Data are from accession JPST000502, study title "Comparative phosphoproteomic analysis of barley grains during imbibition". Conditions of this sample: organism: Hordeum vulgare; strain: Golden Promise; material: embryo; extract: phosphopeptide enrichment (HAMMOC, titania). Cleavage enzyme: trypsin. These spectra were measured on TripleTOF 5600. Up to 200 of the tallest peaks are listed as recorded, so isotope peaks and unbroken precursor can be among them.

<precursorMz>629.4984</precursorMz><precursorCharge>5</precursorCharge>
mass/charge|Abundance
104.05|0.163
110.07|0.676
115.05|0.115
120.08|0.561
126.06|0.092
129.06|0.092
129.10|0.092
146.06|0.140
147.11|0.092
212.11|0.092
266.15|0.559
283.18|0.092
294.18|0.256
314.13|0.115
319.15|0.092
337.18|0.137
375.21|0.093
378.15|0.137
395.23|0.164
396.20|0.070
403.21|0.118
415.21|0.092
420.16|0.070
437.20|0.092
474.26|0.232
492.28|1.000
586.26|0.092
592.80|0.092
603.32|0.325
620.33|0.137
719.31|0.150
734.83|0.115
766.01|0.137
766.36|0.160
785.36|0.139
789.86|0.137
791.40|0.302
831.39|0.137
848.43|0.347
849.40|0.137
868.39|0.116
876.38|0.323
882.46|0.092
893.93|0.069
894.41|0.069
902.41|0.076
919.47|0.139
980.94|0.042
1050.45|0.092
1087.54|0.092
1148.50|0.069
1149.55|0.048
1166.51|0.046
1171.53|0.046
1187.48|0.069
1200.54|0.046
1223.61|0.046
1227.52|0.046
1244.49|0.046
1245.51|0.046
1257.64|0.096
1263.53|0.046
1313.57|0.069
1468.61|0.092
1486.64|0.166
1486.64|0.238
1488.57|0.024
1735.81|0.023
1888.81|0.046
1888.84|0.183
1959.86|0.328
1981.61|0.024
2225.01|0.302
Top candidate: (+42.01)-MFGFGHHGHHGQNPPAHAPPAAGGNQPTFK 99%
Monoisotopic mass: 3142.4481 Da
Mass error: +2.4 ppm
Intensity explained: 58%
Bonds covered: 16 of 29
Measured neutral mass: 3142.456 Da
Peak annotations: imm M = 104.05; int GG = 115.05; imm F = 120.08; int AG = 129.06; a1 = 146.06; y1 = 147.11; int PPA = 266.15; y2 = 294.18; b3 = 378.15; y3 = 395.23; y7 2+ = 396.20; y4 = 492.28; y12 2+ = 592.80; y5-NH3 = 603.32; b6 = 719.31; b22 3+ = 766.01; y7 = 791.40; y8-NH3 = 831.39; y8 = 848.43; b16 2+ = 876.38; y9 = 919.47; b9 = 1050.45; y11 = 1087.54; b10 = 1187.48; b13-H2O = 1468.61; b13 = 1486.64; b17 = 1888.81; b18 = 1959.86; b21 = 2225.01